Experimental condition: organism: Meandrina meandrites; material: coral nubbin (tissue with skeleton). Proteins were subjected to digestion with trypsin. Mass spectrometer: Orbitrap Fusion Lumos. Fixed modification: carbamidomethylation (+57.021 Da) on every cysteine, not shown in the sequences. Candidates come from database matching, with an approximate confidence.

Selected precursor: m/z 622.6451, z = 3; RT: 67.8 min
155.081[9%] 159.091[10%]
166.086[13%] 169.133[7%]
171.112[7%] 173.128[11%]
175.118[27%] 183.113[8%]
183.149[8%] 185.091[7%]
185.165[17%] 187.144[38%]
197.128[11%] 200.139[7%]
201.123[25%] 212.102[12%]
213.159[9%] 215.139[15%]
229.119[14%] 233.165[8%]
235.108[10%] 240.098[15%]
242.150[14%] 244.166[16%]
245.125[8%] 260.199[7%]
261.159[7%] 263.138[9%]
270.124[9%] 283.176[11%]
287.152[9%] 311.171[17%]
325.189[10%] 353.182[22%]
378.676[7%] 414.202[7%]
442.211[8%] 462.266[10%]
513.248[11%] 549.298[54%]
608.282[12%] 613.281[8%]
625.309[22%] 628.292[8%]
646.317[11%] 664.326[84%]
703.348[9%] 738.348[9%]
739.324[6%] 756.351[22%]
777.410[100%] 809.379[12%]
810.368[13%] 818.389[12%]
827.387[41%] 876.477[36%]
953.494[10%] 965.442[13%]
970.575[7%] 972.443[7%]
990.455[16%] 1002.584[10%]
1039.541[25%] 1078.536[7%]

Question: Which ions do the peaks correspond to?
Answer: y1 +R at 175.12; y4 +SLS at 462.27; y5 +S at 549.30; y6 +D at 664.33; y7 +I at 777.41; y8 +V at 876.48; y9 +Y at 1039.54; b6 at 625.31; b7 +M at 756.35; b8 +A at 827.39; b9 +Y at 990.46; y2-NH3 at 245.13; y6-H2O at 646.32; b6-NH3 at 608.28; b7-NH3 at 739.32; b8-H2O at 809.38; b8-NH3 at 810.37; b9-H2O at 972.44; a2 at 287.15; int(PG) at 155.08; int(SL-CO) at 173.13; int(SL-H2O) at 183.11; int(VI-CO) at 185.17; int(SL) at 201.12; int(PGG) at 212.10; int(VI) at 213.16; int(ID) at 229.12; int(AY) at 235.11; int(YV) at 263.14; int(PGGV) at 311.17; int(PGGVM) at 442.21; int(PGGVMA) at 513.25; imm(W) at 159.09

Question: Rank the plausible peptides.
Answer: QWPGGVMAYVIDSSLSR
Assignment confidence: almost certain
Other candidates: n/a

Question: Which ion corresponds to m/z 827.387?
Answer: Identity of m/z 827.387: b8 - the first 8 residues (QWPGGVMA), charge 1+.

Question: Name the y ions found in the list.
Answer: y1, y4, y5, y6, y7, y8 and y9.